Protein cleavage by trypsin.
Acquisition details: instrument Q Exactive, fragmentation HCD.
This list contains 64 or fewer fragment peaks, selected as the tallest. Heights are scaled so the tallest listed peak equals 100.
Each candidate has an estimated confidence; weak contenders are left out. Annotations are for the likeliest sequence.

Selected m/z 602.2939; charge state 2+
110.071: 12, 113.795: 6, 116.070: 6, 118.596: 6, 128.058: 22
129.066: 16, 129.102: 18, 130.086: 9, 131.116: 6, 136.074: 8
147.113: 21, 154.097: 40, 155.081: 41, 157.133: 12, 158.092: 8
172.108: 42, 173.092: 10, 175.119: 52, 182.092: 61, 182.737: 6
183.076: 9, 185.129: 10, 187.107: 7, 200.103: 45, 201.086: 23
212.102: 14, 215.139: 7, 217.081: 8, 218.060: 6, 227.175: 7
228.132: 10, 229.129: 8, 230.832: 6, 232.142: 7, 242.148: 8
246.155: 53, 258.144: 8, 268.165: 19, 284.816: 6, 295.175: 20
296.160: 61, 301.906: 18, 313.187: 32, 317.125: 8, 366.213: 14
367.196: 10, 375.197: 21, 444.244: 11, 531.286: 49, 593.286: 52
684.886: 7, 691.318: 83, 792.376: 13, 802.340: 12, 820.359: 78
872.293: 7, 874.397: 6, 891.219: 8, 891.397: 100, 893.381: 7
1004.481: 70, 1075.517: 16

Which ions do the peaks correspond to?
175.119: y1, 246.155: y2, 375.197: y3, 531.286: y5, 691.318: y6, 820.359: y7, 891.397: y8, 1004.481: y9, 1075.517: y10, 200.103: b2, 313.187: b3, 158.092: y1-NH3, 229.129: y2-NH3, 182.092: b2-H2O, 183.076: b2-NH3, 295.175: b3-H2O, 296.160: b3-NH3, 366.213: b4-H2O, 367.196: b4-NH3, 172.108: a2, 593.286: parent-H2O(2+), 157.133: internal AL-CO, 173.092: internal AE-CO, 185.129: internal AL, 201.086: internal AE, 218.060: internal C[+57.0215]G, 317.125: internal C[+57.0215]GV

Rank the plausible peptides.
1) QALAEC[+57.0215]GVEAR, probability 0.99